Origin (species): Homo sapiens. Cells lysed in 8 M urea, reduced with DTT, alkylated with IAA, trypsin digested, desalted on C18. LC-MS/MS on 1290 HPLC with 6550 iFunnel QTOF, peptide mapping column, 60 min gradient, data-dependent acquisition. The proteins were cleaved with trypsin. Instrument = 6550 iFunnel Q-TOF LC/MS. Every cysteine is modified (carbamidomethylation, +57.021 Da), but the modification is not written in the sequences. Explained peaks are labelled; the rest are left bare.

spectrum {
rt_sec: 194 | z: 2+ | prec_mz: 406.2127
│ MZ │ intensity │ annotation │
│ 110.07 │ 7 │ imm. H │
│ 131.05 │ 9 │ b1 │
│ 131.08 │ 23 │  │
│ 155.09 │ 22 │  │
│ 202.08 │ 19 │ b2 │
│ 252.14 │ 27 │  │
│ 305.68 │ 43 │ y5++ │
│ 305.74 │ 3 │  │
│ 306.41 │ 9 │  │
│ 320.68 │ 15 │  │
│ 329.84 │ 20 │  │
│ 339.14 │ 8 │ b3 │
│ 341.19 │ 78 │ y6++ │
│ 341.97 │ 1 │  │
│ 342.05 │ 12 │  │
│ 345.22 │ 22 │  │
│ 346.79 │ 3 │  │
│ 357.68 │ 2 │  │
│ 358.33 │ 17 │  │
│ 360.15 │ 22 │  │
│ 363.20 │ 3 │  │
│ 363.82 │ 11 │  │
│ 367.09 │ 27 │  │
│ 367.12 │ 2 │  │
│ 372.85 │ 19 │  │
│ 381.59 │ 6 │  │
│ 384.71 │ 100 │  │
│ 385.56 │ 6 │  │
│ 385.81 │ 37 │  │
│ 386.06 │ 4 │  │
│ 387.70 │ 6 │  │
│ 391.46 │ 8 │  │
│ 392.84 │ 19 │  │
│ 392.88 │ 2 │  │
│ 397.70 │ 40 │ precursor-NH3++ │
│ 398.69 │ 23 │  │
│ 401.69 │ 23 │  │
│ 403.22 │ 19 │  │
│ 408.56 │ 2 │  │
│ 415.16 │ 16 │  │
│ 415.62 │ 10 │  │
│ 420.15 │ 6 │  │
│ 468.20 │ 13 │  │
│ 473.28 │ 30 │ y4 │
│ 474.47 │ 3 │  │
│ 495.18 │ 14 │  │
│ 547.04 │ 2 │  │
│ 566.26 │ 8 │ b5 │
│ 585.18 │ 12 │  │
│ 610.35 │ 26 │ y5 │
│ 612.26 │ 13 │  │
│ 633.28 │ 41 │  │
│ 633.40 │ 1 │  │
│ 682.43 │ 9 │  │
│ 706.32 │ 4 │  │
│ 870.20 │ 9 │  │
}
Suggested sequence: (+43.01)-SAHQVAR (uncertain, 40%)